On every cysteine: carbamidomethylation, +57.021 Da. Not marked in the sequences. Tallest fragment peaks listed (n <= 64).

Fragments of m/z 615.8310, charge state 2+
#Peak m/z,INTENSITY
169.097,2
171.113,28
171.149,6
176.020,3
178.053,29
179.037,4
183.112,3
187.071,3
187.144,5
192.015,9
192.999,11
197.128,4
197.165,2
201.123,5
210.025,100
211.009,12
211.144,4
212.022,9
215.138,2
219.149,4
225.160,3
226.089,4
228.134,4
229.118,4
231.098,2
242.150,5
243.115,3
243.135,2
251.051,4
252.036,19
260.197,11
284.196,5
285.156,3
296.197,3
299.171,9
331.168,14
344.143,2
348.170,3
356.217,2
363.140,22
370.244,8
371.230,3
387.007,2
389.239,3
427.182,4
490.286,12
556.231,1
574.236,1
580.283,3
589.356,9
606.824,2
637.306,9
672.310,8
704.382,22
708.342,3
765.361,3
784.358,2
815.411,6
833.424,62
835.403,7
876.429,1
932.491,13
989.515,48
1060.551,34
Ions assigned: 833.424 = y7 | 989.515 = y9 | 1060.551 = y10 | 171.113 = b2 | 704.382 = y6 | 932.491 = y8 | 490.286 = y4 | 260.197 = y2 | 589.356 = y5 | 299.171 = b4 | 815.411 = y7-H2O | 242.150 = b3 | 201.123 = int VT | 228.134 = int AGV | 229.118 = int VE | 389.239 = y3 | 183.112 = int VT-H2O | 371.230 = y3-H2O | 243.135 = int EL | 231.098 = int TE | 215.138 = int EL-CO | 344.143 = int VEN(+0.98) | 606.824 = p-H2O++
Proposed sequence: GLAGVEN(+0.98)VTELK
Probability: 0.99
Modifications: deamidation on N7
Molecular formula: C53H91N13O20
Share of listed intensity explained: 46%
Cleavages seen: 9 of 11
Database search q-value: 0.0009

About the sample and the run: The analysed material came from Homo sapiens. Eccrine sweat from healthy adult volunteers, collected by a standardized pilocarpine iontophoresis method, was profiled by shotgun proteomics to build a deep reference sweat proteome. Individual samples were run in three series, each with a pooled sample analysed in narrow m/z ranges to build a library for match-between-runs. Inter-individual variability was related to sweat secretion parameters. Conditions of this sample: material: eccrine sweat; clinical group: healthy. Peptides were generated by digestion with trypsin. The mass spectrometer was Q Exactive Plus. These are deconvoluted peaks, so an ion of higher charge, the precursor included, can appear at its 1+ m/z.